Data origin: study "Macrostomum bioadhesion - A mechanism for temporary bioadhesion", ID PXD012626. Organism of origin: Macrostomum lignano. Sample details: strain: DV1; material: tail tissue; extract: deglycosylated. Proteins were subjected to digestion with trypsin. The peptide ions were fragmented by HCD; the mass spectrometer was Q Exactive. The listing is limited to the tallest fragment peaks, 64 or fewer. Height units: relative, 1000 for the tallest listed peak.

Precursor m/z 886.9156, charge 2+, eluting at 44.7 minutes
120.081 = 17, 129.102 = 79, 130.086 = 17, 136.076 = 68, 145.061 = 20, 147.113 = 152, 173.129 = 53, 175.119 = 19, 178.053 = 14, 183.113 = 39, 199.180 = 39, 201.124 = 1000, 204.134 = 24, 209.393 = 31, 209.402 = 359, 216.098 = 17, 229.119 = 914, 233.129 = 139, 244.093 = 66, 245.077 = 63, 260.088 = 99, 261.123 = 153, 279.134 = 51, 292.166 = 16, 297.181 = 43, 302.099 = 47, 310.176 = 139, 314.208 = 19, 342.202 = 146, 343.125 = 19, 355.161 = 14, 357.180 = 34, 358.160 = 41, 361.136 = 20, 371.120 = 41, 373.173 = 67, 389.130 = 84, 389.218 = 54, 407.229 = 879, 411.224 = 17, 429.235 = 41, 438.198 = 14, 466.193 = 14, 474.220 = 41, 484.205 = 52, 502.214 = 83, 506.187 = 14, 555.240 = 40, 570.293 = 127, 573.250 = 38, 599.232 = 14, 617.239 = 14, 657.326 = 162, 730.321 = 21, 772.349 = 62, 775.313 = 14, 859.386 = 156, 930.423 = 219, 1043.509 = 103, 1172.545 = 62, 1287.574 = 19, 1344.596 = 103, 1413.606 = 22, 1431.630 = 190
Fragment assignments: y1 at 147.113, y2 at 310.176, y3 at 407.229, y4 at 570.293, y5 at 657.326, y6 at 772.349, y7 at 859.386, y8 at 930.423, y9 at 1043.509, y10 at 1172.545, y11 at 1287.574, y12 at 1344.596, y13 at 1431.630, b2 at 229.119, b3 at 342.202, b4 at 429.235, b7 at 730.321, y1-H2O at 129.102, y1-NH3 at 130.086, y2-H2O at 292.166, y3-H2O at 389.218, y13-H2O at 1413.606, b4-H2O at 411.224, a2 at 201.124, a3 at 314.208, int(SG) at 145.061, int(YP-CO) at 233.129, int(DE) at 245.077, int(SGD) at 260.088, int(YP) at 261.123, int(GDE) at 302.099, int(DEL) at 358.160, int(ASDS) at 361.136, int(ISGD) at 373.173, int(SGDE) at 389.130, imm(Y) at 136.076
Putative peptide: DLISGDELASDSYPYK
Est. probability: 0.99
Next best: none
Theoretical neutral mass: 1771.8152 Da; Precursor error: +0.8 ppm; Share of listed intensity explained: 82%; Neutral mass: 1771.817 Da